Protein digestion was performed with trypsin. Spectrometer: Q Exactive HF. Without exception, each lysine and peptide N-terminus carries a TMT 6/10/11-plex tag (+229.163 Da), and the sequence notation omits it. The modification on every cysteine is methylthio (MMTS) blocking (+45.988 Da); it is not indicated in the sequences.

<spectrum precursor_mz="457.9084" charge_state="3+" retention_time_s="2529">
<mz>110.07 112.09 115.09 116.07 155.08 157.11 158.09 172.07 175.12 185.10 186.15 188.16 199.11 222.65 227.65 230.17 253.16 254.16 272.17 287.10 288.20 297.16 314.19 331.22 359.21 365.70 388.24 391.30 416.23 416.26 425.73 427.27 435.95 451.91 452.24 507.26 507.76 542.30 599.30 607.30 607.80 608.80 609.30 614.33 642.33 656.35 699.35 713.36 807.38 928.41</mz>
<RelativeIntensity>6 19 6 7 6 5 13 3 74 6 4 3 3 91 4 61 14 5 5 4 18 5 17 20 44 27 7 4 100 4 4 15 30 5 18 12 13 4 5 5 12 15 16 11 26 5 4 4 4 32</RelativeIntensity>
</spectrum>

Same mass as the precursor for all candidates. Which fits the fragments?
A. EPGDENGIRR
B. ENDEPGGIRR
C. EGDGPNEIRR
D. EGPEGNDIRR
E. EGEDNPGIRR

Option: D; peptide: EGPEGNDIRR.

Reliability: 99%
Assignments: 175.12 y1, 331.22 y2, 222.65 y3²⁺, 365.70 y6²⁺, 507.26 y9²⁺, 359.21 b1, 416.23 b2, 642.33 b4, 699.35 b5, 928.41 b7, 599.30 b9²⁺, 157.11 y1-H2O, 158.09 y1-NH3, 314.19 y2-NH3, 427.27 y3-NH3, 542.30 y4-NH3, 656.35 y5-NH3, 713.36 y6-NH3, 388.24 a2, 614.33 a4, 451.91 prec-H2O³⁺, 452.24 prec-NH3³⁺, 155.08 internal GP, 172.07 internal GN, 287.10 internal GND, 112.09 imm. R-NH3, 230.17 whole tag, 507.76 y9²⁺ iso1